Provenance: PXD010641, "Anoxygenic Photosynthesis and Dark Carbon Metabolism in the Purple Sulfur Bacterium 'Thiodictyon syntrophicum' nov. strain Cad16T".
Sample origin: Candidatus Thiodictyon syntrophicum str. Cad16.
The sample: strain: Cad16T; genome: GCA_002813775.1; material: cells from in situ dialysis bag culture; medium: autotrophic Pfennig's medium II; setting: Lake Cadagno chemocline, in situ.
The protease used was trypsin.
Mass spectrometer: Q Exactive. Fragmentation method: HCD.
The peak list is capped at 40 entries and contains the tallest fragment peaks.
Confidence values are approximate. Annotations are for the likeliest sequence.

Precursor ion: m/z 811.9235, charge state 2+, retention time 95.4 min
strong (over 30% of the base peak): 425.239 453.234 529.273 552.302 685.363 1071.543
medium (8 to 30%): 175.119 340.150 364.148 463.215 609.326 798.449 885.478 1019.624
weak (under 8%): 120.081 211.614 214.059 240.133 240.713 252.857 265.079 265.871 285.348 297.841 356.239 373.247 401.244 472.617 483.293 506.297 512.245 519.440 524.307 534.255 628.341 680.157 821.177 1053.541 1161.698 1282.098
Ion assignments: 175.119 = y1, 240.133 = internal PAA, 340.150 = b3, 425.239 = a4, 453.234 = b4, 512.245 = y5-NH3, 524.307 = a5, 529.273 = y5, 552.302 = b5, 609.326 = b6, 628.341 = y6, 685.363 = y7, 798.449 = y8, 885.478 = y9, 1053.541 = y11-H2O, 1071.543 = y11
Call: [Gln->pyro-Glu]-QLDLVGESLGVPAADR [0.99]
Modified residues: cyclisation to pyroglutamate on the N-terminus | Monoisotopic mass: 1621.8312 Da | Error: +0.8 ppm | Cleavages seen: 10 of 15 | Protein match: Universal stress protein (THSYN_19965, A0A2K8UBP2) | Protein positions: 80-95 | Stretches of unproven order: Q1-D3, P12-D15